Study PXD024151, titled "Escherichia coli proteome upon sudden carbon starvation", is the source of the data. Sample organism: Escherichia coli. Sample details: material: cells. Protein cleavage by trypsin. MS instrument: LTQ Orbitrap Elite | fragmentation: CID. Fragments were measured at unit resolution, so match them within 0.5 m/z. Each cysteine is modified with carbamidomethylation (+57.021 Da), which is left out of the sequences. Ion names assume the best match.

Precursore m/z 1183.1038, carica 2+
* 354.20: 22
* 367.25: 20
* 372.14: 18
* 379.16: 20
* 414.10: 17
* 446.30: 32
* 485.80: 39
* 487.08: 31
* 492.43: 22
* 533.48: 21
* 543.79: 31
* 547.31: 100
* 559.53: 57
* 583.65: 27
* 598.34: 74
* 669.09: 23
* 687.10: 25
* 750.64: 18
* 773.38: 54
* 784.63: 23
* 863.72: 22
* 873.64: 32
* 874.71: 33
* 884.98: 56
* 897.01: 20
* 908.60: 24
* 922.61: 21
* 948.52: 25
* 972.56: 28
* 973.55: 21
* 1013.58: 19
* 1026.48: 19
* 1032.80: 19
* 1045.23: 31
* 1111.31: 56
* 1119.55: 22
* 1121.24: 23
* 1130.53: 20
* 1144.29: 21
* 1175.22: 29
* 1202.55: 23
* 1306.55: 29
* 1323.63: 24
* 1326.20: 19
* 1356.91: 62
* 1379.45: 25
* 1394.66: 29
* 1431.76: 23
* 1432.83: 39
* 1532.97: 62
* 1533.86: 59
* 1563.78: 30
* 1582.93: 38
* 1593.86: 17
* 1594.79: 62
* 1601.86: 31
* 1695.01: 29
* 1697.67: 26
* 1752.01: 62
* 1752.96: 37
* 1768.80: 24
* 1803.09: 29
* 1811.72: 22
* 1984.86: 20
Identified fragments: 547.31 y5, 873.64 y9, 598.34 b5, 784.63 b7 +AD, 354.20 b3-NH3
Assignment: [Gln->pyro-Glu]-QVCNLADPVGQVIDGGVLDSGLR
Probability: 60%
Observed mass: 2364.193 Da